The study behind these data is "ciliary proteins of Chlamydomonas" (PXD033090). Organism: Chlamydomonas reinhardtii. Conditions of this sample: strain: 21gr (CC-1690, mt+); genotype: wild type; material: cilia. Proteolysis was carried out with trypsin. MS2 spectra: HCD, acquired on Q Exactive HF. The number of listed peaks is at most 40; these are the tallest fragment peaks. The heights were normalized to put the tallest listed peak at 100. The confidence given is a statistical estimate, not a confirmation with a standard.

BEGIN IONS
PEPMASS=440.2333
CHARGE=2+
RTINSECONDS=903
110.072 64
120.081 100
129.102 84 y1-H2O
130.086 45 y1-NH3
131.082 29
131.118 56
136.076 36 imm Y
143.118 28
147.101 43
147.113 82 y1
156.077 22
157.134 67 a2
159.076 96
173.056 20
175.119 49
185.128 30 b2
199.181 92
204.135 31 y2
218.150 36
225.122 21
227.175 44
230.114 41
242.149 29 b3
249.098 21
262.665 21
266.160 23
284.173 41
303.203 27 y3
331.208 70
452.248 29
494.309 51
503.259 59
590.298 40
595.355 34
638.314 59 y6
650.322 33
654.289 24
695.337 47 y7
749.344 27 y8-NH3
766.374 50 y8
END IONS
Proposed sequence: IAGYGDVGK
Conf.: 0.99
Modified residues: none
Calculated mass: 878.4498 Da
Backbone bonds with an ion: 6 of 8
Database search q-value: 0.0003
Organism: Chlamydomonas reinhardtii
Measured neutral mass: 878.452 Da
Cleavage: one end was not made by the enzyme
Stretches of unproven order: Y4-D6